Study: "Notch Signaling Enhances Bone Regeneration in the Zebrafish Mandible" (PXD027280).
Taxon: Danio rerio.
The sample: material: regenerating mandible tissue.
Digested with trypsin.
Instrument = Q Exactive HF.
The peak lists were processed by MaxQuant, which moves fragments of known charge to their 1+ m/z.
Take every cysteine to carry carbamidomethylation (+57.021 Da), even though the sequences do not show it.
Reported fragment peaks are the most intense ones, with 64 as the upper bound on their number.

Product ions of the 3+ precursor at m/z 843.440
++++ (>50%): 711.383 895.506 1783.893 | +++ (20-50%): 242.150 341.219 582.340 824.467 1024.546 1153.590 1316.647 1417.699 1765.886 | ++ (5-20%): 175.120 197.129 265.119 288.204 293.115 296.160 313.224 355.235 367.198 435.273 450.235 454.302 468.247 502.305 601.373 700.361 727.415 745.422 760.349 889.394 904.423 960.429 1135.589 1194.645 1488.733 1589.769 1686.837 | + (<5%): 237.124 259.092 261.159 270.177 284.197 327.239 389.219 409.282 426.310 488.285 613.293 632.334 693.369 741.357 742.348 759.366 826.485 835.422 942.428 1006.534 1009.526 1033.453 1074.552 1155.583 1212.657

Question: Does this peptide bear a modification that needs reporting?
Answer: No modification to report.

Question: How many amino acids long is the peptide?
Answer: Residue count: 23.

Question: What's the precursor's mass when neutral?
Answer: 2527.298 Da, calculated as (m/z − 1.00728) × 3.

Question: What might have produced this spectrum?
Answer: VAAVIFGSPPTATYEEALEFFLR, 0.99

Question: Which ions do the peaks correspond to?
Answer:
mz,ion
175.12,y1
237.12,int(TY-CO)
242.15,b3
259.09,int(EE)
261.16,int(IF)
265.12,int(TY)
284.20,int(AVI)
288.20,y2
293.12,int(YE)
296.16,int(PPT)
313.22,a4
341.22,b4
355.24,int(AAVI)
367.20,int(PPTA)
426.31,a5
435.27,y3
454.30,b5
468.25,int(PPTAT)
582.34,y4
601.37,b6
693.37,y5-H2O
711.38,y5
727.42,b8-H2O
745.42,b8
824.47,y6
895.51,y7
1006.53,y8-H2O
1024.55,y8
1135.59,y9-H2O
1153.59,y9
1194.65,b13-H2O
1212.66,b13
1316.65,y10
1417.70,y11
1488.73,y12
1589.77,y13
1686.84,y14
1765.89,y15-H2O
1783.89,y15

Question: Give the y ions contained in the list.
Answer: y1, y2, y3, y4, y5, y6, y7, y8, y9, y10, y11, y12, y13, y14 and y15.

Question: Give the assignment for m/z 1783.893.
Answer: The ion at m/z 1783.893 is y15, corresponding to the last 15 residues (PPTATYEEALEFFLR), charge 1+.